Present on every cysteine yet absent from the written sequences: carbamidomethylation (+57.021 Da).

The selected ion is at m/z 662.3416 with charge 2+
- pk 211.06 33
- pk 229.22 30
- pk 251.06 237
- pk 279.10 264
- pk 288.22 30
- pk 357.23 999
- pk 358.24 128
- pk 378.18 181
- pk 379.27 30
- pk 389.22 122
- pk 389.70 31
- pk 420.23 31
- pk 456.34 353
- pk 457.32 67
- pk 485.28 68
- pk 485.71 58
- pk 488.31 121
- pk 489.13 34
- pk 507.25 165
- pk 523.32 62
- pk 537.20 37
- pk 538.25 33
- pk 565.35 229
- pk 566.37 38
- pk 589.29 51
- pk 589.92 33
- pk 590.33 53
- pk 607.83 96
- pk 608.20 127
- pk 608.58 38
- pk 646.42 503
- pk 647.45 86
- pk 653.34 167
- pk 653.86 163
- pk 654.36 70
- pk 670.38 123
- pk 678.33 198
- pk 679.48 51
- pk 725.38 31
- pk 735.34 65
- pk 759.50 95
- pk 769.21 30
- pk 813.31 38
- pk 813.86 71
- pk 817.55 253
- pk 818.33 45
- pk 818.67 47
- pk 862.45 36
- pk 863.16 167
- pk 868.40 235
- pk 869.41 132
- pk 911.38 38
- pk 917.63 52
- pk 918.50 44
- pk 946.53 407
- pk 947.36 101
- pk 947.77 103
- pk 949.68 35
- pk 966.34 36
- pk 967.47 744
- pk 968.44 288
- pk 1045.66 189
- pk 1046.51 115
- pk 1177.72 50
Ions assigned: 357.23 y3+ +PLK; 456.34 y4+ +V; 670.38 y6+ +DV; 817.55 y7+ +F; 946.53 y8+ +E; 1045.66 y9+ +V; 523.32 y9++; 279.10 b2+ +DY; 378.18 b3+ +V; 507.25 b4+ +E; 769.21 b6+ +FD; 868.40 b7+ +V; 967.47 b8+ +V; 1177.72 b10+ +PL; 251.06 a2+; 653.34 precursor-H2O++; 358.24 y3+ M+1; 379.27 b3+ M+1; 457.32 y4+ M+1; 869.41 b7+ M+1; 947.36 y8+ M+1; 968.44 b8+ M+1
Leading candidate: DYVEFDVVPLK 0.99
Molecular formula: C63H94N12O19 | Monoisotopic mass: 1322.6758 Da | Mass error: -5.4 ppm | Share of listed intensity explained: 61% | Bond coverage: 8 of 10 | Protein match: Uncharacterized protein (AB1Y20_015497, A0AB34JXC7) | Position in protein: 234-244 | Measured neutral mass: 1322.669 Da | Order taken from the database: D1-Y2, P9-L10

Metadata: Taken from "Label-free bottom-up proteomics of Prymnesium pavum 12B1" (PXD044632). Sample species: Prymnesium parvum. Sample details: strain: 12B1; material: lyophilized cell pellet; extract: tryptic peptides (urea/SDS lysate). The peptides result from digestion with trypsin. Spectra from Orbitrap Fusion, fragmentation method CID. Fragment masses are of low resolution, good to about 0.5 m/z.